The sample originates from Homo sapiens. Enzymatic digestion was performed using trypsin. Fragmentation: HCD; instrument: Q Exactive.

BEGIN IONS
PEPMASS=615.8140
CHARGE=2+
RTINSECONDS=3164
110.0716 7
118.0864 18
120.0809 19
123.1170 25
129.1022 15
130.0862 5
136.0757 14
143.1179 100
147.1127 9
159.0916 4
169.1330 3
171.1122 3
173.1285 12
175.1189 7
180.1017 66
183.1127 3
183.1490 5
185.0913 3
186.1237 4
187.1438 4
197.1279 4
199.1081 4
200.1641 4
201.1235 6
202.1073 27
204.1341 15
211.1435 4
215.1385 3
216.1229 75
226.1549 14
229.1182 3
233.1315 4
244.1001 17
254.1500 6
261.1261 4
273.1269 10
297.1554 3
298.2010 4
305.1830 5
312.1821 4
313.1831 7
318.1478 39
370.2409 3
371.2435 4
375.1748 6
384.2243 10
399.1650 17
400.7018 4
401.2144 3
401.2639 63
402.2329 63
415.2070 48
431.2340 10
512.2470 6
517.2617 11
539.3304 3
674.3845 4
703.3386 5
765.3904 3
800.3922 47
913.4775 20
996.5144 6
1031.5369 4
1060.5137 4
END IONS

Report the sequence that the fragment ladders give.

The precursor has m/z 615.8140 and charge 2+, which gives a neutral mass of 1229.613 Da.

y ladder, read from the C-terminal end, beginning with water plus a proton (19.018):
y1 147.1127: +128.0949 = K
y2 204.1341: +57.0214 = G
y3 305.1830: +101.0489 = T
y4 402.2329: +97.0499 = P
y5 517.2617: +115.0288 = D
y6 703.3386: +186.0769 = W
y7 800.3922: +97.0536 = P
y8 913.4775: +113.0853 = L/I
y9 1060.5137: +147.0362 = M(+15.99)
Final y -> MH+: 170.11 = L/I with the terminal +57.02

b series (read from the N-terminus; start 1.007, a proton):
b1 171.1122: +170.1049 = L/I with the terminal +57.02
b2 318.1478: +147.0356 = M(+15.99)
b3 431.2340: +113.0862 = L/I

The spectrum is assigned to (cam)-IM(ox)LPWDPTGK, calculated mass 1229.611 Da. Caveat: nothing in these steps tells L from I.

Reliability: good, 90%
Marked peaks:
* 129.1022 = y1-H2O
* 130.0862 = y1-NH3
* 143.1179 = a1
* 147.1127 = y1
* 159.0916 = immonium W
* 171.1122 = b1
* 186.1237 = y2-H2O
* 204.1341 = y2
* 254.1500 = b2-CH4SO
* 305.1830 = y3
* 318.1478 = b2
* 384.2243 = y4-H2O
* 399.1650 = int. PWD
* 400.7018 = y7++
* 402.2329 = y4
* 431.2340 = b3
* 512.2470 = int. LPWD
* 517.2617 = y5
* 703.3386 = y6
* 765.3904 = b6-CH4SO
* 800.3922 = y7
* 913.4775 = y8
* 996.5144 = y9-CH4SO
* 1060.5137 = y9